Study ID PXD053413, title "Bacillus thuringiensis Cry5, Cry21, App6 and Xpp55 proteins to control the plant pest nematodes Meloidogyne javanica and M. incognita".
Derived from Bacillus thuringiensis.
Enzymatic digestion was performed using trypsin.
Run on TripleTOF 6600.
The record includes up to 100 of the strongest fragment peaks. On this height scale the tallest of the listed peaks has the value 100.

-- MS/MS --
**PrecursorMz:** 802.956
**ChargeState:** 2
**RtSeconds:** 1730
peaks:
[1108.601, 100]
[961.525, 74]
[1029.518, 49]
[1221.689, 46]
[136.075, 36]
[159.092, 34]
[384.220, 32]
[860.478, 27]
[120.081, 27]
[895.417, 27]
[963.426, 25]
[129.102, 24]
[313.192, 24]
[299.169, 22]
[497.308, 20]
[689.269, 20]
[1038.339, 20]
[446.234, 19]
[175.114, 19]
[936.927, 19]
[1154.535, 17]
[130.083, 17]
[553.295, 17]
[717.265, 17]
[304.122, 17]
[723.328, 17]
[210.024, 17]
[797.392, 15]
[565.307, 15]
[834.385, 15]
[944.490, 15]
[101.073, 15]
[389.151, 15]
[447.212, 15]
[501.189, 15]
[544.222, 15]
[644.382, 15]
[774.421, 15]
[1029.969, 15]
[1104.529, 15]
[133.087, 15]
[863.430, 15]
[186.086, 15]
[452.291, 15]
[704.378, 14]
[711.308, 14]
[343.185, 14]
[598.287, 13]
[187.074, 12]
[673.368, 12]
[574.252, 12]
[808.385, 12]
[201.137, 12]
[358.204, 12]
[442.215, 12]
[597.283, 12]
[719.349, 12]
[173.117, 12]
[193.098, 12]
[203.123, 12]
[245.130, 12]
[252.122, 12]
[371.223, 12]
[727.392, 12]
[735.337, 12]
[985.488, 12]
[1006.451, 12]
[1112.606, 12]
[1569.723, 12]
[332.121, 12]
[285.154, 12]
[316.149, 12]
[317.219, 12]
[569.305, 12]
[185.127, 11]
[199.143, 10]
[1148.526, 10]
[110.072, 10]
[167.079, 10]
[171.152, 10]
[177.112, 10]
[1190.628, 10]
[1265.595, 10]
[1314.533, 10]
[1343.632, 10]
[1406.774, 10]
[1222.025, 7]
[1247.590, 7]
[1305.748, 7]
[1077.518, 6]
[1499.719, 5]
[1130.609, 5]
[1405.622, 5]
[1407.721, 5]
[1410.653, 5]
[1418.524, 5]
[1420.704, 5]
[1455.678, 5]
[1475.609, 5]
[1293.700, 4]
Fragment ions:
m/z 120.081: immonium F
m/z 129.102: y1-H2O
m/z 171.152: a2
m/z 199.143: b2
m/z 285.154: internal VNA
m/z 299.169: internal NAL
m/z 313.192: b3
m/z 317.219: y3
m/z 384.220: b4
m/z 497.308: b5
m/z 644.382: b6
m/z 860.478: y8
m/z 944.490: y9-NH3
m/z 961.525: y9
m/z 1029.518: b10-H2O
m/z 1108.601: y10
m/z 1221.689: y11
m/z 1406.774: y13
First choice: VVNALFTSTNQLGLK
Reliability: 0.99
PTMs: none; Molecular formula: C72H121N19O22; Theoretical neutral mass: 1603.8934 Da; Intensity explained: 33%; Bonds covered: 7 of 14; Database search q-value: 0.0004